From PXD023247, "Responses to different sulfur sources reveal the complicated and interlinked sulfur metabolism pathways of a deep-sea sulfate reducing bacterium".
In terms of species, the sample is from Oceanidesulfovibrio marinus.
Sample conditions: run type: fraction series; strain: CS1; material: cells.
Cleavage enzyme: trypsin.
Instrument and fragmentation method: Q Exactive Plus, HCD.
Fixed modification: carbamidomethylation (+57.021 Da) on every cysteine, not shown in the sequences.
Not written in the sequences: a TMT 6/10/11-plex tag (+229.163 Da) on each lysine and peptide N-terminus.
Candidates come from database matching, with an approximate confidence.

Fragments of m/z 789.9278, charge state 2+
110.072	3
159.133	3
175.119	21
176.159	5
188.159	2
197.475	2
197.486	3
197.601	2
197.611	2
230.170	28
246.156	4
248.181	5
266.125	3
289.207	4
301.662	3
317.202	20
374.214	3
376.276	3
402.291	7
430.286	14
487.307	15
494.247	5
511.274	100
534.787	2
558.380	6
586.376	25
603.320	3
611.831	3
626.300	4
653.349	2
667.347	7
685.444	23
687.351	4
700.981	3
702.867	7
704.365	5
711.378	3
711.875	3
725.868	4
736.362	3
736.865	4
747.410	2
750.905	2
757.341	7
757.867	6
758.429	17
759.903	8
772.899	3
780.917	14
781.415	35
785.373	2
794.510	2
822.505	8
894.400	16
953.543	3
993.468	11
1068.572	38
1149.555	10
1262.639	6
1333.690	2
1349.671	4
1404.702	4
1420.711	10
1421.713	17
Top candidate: SLGVVHMDHQAR
Estimated confidence: probable
Lower-ranked matches: none found
Precursor error: +7.0 ppm; Bonds covered: 11 of 11; Precursor neutral mass: 1577.841 Da
Explained peaks: 175.119 is y1, 246.156 is y2, 374.214 is y3, 511.274 is y4, 626.300 is y5, 757.341 is y6, 894.400 is y7, 993.468 is y8, 1149.555 is y10, 1262.639 is y11, 317.202 is b1, 430.286 is b2, 487.307 is b3, 586.376 is b4, 685.444 is b5, 822.505 is b6, 953.543 is b7, 1068.572 is b8, 534.787 is b8^2, 603.320 is b9^2, 1333.690 is b10, 667.347 is b10^2, 702.867 is b11^2, 494.247 is y4-NH3, 289.207 is a1, 402.291 is a2, 558.380 is a4, 794.510 is a6, 780.917 is p-H2O^2, 781.415 is p-NH3^2, 266.125 is internal HQ, 110.072 is Imm-H, 230.170 is intact tag